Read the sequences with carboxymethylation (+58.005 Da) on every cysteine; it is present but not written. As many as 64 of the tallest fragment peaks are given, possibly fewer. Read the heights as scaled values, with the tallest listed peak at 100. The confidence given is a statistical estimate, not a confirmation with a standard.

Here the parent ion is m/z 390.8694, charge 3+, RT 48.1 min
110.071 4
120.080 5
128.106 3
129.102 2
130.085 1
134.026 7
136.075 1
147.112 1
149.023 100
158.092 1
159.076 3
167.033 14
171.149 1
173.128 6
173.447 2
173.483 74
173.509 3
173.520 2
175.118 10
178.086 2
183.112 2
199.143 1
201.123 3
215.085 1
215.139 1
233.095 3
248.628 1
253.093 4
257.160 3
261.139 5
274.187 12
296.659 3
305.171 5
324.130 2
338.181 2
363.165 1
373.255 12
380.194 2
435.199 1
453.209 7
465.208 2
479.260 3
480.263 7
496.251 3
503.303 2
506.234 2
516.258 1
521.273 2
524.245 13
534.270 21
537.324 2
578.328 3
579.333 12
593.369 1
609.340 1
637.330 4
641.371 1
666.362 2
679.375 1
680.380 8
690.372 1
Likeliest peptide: SLHDALCVVR
Match probability: 99%
Alternatives: -
Modifications: only the fixed ones | Chemical formula: C49H83N15O16S | Monoisotopic mass: 1169.5863 Da | Precursor error: +0.1 ppm | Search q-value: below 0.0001
What each peak is:
y4	534.270
b5	524.245
y2	274.187
y3	373.255
y1	175.118
b4	453.209
a2	173.128
H immonium	110.071
b6	637.330
b2	201.123
y2-NH3	257.160
a5	496.251
b3	338.181
int HDA	324.130
b5-H2O	506.234
b2-H2O	183.112
y1-NH3	158.092
b4-H2O	435.199
y4-H2O	516.258

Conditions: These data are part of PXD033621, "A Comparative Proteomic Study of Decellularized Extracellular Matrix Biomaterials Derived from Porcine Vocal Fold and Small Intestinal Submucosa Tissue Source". The sample was taken from Sus scrofa. Sample details: material: vocal fold; treatment: decellularized. Digest: trypsin. Run on Orbitrap Fusion.